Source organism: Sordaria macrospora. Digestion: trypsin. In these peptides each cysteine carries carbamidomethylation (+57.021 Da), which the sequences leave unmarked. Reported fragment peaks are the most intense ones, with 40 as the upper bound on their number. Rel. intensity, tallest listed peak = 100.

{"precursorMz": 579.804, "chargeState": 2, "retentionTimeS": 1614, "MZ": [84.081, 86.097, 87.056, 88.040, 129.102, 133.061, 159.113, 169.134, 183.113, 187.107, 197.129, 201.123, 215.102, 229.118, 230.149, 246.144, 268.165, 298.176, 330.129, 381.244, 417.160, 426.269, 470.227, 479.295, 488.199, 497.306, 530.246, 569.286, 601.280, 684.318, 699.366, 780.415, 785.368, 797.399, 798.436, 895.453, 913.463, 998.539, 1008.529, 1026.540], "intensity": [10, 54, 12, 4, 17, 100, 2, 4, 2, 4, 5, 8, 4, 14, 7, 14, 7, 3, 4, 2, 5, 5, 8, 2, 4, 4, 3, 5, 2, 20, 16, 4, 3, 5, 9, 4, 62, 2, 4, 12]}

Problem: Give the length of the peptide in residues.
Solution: Number of residues: 11.

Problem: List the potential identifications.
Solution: KTPVASDVDLN
Reliability: 99%

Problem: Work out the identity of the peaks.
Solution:
m/z 84.081: K-NH3 immonium
m/z 86.097: L/I immonium
m/z 87.056: N immonium
m/z 88.040: D immonium
m/z 133.061: y1
m/z 169.134: internal PV-CO
m/z 187.107: internal DV-CO
m/z 197.129: internal PV
m/z 215.102: internal DV
m/z 229.118: y2-NH3
m/z 230.149: b2
m/z 246.144: y2
m/z 268.165: internal PVA
m/z 298.176: internal TPV
m/z 330.129: internal DVD
m/z 417.160: internal SDVD
m/z 426.269: b4
m/z 470.227: internal PVASD
m/z 479.295: b5-H2O
m/z 497.306: b5
m/z 699.366: b7
m/z 780.415: b8-H2O
m/z 798.436: b8
m/z 895.453: b9-H2O
m/z 913.463: b9
m/z 1008.529: b10-H2O
m/z 1026.540: b10